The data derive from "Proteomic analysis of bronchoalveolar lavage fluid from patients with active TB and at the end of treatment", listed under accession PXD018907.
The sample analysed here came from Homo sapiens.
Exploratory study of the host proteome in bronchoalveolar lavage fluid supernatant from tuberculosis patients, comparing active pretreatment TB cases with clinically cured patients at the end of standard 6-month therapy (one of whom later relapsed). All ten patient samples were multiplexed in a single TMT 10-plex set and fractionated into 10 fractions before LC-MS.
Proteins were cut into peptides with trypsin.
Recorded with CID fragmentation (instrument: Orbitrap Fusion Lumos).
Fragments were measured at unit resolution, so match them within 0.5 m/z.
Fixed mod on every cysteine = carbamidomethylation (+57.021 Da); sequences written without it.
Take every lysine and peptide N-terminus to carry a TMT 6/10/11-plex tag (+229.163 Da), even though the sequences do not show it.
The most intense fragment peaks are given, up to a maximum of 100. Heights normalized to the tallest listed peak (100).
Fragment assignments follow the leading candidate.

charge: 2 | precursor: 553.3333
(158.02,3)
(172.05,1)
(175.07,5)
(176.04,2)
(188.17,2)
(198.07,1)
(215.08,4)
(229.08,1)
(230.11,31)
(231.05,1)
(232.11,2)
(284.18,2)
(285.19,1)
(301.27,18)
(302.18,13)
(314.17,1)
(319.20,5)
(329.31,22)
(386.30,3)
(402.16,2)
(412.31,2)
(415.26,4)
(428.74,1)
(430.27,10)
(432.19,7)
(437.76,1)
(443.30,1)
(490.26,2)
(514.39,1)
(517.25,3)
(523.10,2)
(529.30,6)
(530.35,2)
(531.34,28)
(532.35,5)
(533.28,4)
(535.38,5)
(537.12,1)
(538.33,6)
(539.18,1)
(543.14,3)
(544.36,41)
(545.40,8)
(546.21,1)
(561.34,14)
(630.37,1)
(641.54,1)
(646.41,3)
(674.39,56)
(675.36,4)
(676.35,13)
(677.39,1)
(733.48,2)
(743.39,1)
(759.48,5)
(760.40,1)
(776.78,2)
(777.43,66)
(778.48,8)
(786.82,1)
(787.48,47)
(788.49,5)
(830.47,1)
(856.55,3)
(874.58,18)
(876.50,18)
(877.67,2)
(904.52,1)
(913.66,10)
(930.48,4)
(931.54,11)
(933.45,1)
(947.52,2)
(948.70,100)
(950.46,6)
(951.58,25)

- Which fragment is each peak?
  y(1) +R 175.07, y(3) +SG 319.20, y(4) +I 432.19, y(6) +ML 676.35, y(7) +T 777.43, b(1) +V 329.31, b(2) +T 430.27, b(3) +M 561.34, b(4) +L 674.39, b(5) +I 787.48, b(6) +S 874.58, b(7) +G 931.54, y(1)-NH3 158.02, y(2)-NH3 215.08, y(4)-NH3 415.26, b(6)-H2O 856.55, b(7)-H2O 913.66, a(1) 301.27, a(4) 646.41, precursor-H2O^2 544.36, b(4) iso1 675.36, y(6) iso1 677.39, y(7) iso1 778.48, b(5) iso1 788.49

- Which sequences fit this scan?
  {"VTMLISGR": "99%"}

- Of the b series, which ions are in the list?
  b1, b2, b3, b4, b5, b6 and b7.

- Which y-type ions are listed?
  y1, y3, y4, y6 and y7.

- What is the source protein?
  Lipocalin-1 (LCN1, P31025), residues 71 to 78.